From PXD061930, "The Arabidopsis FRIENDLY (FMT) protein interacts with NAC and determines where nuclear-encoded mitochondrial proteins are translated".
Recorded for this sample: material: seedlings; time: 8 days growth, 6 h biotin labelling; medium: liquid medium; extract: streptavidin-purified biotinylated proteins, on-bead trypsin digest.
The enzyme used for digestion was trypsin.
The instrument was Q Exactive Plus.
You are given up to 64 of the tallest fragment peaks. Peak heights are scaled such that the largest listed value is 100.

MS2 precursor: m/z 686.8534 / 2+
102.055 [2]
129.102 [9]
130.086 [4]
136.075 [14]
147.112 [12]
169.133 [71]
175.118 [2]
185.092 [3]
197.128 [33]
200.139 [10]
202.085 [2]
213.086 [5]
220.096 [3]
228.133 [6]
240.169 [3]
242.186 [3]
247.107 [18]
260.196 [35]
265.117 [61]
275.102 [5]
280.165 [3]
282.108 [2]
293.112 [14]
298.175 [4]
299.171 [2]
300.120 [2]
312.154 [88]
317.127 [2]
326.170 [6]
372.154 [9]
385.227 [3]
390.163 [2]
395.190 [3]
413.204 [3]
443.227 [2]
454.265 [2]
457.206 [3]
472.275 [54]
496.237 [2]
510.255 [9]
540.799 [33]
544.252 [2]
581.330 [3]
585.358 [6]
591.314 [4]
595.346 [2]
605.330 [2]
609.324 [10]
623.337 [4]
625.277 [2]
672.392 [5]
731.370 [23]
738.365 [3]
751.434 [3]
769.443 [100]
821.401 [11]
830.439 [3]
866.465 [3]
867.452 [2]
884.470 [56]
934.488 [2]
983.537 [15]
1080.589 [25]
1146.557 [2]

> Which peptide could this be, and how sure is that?
EYPVDPSLPDIK (prob. 0.99)

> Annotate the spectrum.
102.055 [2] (a1)
129.102 [9] (y1-H2O)
130.086 [4] (y1-NH3)
136.075 [14] (Imm-Y)
147.112 [12] (y1)
169.133 [71] (int(PV-CO))
175.118 [2] (none)
185.092 [3] (int(PS))
197.128 [33] (int(PV))
200.139 [10] (none)
202.085 [2] (none)
213.086 [5] (int(DP))
220.096 [3] (none)
228.133 [6] (none)
240.169 [3] (none)
242.186 [3] (y2-H2O)
247.107 [18] (none)
260.196 [35] (y2)
265.117 [61] (a2)
275.102 [5] (b2-H2O)
280.165 [3] (int(PSL-H2O))
282.108 [2] (int(DPS-H2O))
293.112 [14] (b2)
298.175 [4] (int(PSL))
299.171 [2] (none)
300.120 [2] (int(DPS))
312.154 [88] (int(PVD))
317.127 [2] (none)
326.170 [6] (int(LPD))
372.154 [9] (b3-H2O)
385.227 [3] (y7^2+)
390.163 [2] (b3)
395.190 [3] (none)
413.204 [3] (int(DPSL))
443.227 [2] (none)
454.265 [2] (y4-H2O)
457.206 [3] (none)
472.275 [54] (y4)
496.237 [2] (int(PVDPS))
510.255 [9] (int(PSLPD))
540.799 [33] (y10^2+)
544.252 [2] (none)
581.330 [3] (none)
585.358 [6] (y5)
591.314 [4] (none)
595.346 [2] (none)
605.330 [2] (none)
609.324 [10] (int(PVDPSL))
623.337 [4] (int(PSLPDI))
625.277 [2] (none)
672.392 [5] (y6)
731.370 [23] (none)
738.365 [3] (none)
751.434 [3] (y7-H2O)
769.443 [100] (y7)
821.401 [11] (none)
830.439 [3] (none)
866.465 [3] (y8-H2O)
867.452 [2] (none)
884.470 [56] (y8)
934.488 [2] (none)
983.537 [15] (y9)
1080.589 [25] (y10)
1146.557 [2] (none)
Probably co-isolated: NIANMVPPFDQK (2+), giving b2 228.133; b3 299.171; b5 544.252; y6 731.370; y7 830.439; y10 1146.557